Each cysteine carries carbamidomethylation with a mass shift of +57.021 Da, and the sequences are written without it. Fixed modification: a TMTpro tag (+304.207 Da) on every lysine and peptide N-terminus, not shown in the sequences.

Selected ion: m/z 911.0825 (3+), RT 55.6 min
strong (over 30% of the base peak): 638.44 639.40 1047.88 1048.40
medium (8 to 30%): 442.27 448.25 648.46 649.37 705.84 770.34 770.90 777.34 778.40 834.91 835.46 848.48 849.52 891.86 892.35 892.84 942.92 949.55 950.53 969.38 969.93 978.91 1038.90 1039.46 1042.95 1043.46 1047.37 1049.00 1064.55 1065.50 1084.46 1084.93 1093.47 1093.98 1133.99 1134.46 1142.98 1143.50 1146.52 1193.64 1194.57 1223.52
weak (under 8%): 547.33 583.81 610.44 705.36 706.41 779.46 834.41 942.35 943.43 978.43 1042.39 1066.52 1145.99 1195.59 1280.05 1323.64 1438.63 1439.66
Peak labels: 448.25 is y(3) +CLR, 547.33 is y(4) +V, 777.34 is y(6) +ET, 848.48 is y(7) +A, 949.55 is y(8) +T, 1064.55 is y(9) +D, 1193.64 is y(10) +E, 1047.88 is y(18)++, 442.27 is b(1) +H, 638.44 is b(3) +PV, 705.36 is b(10)++, 770.34 is b(11)++ +E, 834.41 is b(12)++ +E, 892.35 is b(13)++ +D, 942.35 is b(14)++ +T, 1042.95 is b(16)++ +AE, 1093.47 is b(17)++ +T, 1142.98 is b(18)++ +V, 610.44 is a(3)
Top hit: HPVPEADDEDEEDTAETVCLR
Conf.: 99%
Formula: C106[13C]7H176N28[15N]2O46S | Calculated monoisotopic mass: 2730.2251 Da | Precursor mass error: +0.2 ppm | Cleavages seen: 11 of 20 | Source protein: Putative secreted protein (KY5_6592c, A0A291QIJ2) | Protein positions: 336-356 | Organism: Streptomyces formicae | Observed mass: 2730.226 Da | Order taken from the database: P2-V3, P4-D10, C19-R21

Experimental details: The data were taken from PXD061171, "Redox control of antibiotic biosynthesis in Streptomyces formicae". The sample under study is from Streptomyces formicae. Sample conditions: material: whole-cell biomass; medium: SFM agar; time: 5 days growth. Digested with trypsin. Acquisition: CID on Orbitrap Eclipse. Fragments were measured at unit resolution, so match them within 0.5 m/z.